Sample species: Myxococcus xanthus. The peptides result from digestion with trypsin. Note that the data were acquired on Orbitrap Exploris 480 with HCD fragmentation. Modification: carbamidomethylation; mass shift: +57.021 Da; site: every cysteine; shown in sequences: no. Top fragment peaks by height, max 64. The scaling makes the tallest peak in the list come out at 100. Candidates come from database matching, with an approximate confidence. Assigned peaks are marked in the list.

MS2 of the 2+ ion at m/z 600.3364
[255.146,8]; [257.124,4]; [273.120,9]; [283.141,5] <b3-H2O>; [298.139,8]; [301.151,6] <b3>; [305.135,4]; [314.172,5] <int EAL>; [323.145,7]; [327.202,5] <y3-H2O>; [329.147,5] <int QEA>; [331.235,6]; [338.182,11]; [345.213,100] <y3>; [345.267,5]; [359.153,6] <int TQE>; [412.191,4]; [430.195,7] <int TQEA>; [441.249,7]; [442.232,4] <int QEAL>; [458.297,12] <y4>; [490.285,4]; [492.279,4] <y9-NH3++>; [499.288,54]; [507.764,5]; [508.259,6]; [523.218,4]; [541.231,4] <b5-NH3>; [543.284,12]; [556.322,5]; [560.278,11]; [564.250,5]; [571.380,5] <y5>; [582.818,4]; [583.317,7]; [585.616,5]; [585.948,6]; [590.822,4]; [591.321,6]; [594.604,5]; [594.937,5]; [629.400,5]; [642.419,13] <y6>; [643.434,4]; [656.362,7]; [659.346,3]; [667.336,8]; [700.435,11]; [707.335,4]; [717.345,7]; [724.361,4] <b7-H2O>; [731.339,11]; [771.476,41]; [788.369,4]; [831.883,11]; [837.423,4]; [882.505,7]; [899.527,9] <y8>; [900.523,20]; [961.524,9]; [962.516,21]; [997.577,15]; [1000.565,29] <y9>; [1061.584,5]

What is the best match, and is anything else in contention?
AQTQEALIPTK (almost certain)
Probable second peptide in the scan: SNPEAANALIAK, 2+, precursor 599.83. Ions: y3 331.235, y6 629.400, y7 700.435, y8 771.476